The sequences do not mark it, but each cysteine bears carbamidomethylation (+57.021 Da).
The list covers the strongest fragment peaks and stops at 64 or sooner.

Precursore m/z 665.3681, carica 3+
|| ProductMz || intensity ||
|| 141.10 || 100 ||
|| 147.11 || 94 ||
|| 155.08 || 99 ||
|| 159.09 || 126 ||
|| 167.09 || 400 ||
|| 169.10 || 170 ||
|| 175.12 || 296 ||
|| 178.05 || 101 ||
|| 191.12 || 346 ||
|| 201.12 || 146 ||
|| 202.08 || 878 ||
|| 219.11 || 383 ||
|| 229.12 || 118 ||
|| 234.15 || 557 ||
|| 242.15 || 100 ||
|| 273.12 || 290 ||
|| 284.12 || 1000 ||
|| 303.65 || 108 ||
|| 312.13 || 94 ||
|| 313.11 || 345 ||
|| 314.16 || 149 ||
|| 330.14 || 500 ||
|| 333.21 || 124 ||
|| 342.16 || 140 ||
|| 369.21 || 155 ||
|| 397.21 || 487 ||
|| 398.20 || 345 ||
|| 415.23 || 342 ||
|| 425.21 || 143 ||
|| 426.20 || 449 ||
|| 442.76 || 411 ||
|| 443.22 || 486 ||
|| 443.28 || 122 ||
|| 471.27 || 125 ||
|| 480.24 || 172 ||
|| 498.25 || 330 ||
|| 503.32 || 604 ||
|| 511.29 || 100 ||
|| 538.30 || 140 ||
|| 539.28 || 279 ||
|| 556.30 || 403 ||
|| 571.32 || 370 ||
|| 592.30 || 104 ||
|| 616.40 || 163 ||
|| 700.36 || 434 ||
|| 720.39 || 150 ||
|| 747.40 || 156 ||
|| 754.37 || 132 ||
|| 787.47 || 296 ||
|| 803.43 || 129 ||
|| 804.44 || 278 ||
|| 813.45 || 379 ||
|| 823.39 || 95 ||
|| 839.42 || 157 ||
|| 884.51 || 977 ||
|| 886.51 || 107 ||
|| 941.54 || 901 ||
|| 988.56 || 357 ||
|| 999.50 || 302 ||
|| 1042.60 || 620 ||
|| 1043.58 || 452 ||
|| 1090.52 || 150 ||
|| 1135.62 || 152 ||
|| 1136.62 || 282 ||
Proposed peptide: SNAGIIPADITGPGNIGLVSK (0.99)
Calculated mass: 1993.0844 Da; Precursor mass error: -1.0 ppm; Matched intensity: 64%; Bond coverage: 15 of 20; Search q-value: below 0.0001; Protein match: Succinate--CoA ligase [ADP-forming] subunit alpha (sucD, A0A9R0U686); Location: 139-159; Observed mass: 1993.082 Da; Stretches of unproven order: S1-N2, P7-D9, G14-N15, G17-L18
Fragment assignments:
- int(PA-CO), 141.10
- y1, 147.11
- int(GP), 155.08
- int(PA), 169.10
- int(DI-CO), 201.12
- b2, 202.08
- int(DI), 229.12
- y2, 234.15
- int(AGI), 242.15
- b3, 273.12
- int(PAD), 284.12
- b4-H2O, 312.13
- b4-NH3, 313.11
- b4, 330.14
- y3, 333.21
- int(ITGP), 369.21
- int(IPAD), 397.21
- a5, 415.23
- b5-H2O, 425.21
- b5-NH3, 426.20
- y9(2+), 442.76
- b5, 443.22
- y10(2+), 471.27
- int(PADIT), 498.25
- y5, 503.32
- b6-H2O, 538.30
- b6-NH3, 539.28
- b6, 556.30
- y6, 616.40
- y8, 787.47
- b9, 839.42
- y9, 884.51
- y10, 941.54
- y11, 1042.60

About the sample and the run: The sample originates from Amycolatopsis mediterranei S699. Recorded for this sample: material: cells. The proteins were cleaved with trypsin. Recorded on Q Exactive.